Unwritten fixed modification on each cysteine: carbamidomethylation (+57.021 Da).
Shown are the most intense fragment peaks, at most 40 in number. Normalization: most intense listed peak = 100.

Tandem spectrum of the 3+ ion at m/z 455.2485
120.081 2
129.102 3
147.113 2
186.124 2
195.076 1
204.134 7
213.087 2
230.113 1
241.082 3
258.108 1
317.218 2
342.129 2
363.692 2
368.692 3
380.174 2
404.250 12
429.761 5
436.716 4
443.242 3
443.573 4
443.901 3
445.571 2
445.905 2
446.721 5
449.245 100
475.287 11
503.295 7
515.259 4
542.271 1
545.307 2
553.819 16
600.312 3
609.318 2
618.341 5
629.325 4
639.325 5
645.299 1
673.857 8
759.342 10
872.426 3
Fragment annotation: y1 at 147.11 | y2 at 204.13 | y3 at 317.22 | y4 at 404.25 | y5 at 475.29 | y8(2+) at 429.76 | y9(2+) at 503.30 | y10(2+) at 553.82 | y11(2+) at 618.34 | b2 at 258.11 | b11(2+) at 609.32 | y1-18 at 129.10 | y2-18 at 186.12 | y10-17(2+) at 545.31 | b2-17 at 241.08 | b3-17 at 342.13 | b5-17 at 645.30 | b6-17 at 759.34 | b6-17(2+) at 380.17 | b7-17 at 872.43 | b7-17(2+) at 436.72 | b9-18(2+) at 515.26 | b11-18(2+) at 600.31 | a2 at 230.11 | precursor-18(3+) at 449.25 | Imm-F at 120.08
Sequence: QETFRNLASIGK
Estimated probability: 99%
Theoretical neutral mass: 1362.7256 Da
Error: -1.4 ppm
Share of listed intensity explained: 82%
Bond coverage: 9 of 11
Measured neutral mass: 1362.724 Da
Order not shown by the fragments: R5-L7

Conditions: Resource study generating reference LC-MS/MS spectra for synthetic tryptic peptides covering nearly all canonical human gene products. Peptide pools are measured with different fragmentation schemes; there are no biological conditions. Recorded for this sample: run type: standard. The data were collected using HCD fragmentation. Origin: chemical peptide synthesis.